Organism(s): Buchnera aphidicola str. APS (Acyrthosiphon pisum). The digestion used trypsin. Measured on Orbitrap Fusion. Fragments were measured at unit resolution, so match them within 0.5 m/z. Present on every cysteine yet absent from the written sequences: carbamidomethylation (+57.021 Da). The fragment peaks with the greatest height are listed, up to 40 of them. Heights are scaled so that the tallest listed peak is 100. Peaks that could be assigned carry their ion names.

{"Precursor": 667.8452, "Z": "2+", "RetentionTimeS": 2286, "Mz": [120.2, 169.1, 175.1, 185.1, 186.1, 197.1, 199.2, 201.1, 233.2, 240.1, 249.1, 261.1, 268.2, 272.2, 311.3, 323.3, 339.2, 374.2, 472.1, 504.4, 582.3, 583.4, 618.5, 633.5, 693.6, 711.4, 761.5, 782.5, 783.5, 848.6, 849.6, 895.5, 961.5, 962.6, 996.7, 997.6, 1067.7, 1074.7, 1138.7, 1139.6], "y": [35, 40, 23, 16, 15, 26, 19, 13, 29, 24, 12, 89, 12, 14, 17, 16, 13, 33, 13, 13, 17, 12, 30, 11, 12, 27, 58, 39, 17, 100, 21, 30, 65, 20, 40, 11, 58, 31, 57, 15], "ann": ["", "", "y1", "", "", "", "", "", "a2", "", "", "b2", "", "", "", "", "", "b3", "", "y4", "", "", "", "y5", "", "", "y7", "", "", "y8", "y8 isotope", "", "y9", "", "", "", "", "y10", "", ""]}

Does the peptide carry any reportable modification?
No, none.

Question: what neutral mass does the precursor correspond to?
By the relation M = (m/z − 1.00728) × 2, M is 1333.676 Da.

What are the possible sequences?
MEILSGAEMVVR [confident, 99%]

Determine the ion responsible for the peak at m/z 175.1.
The peak at m/z 175.1 belongs to y1, i.e. the last residue (R), charge 1+.

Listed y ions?
y1, y4, y5, y7, y8, y9 and y10.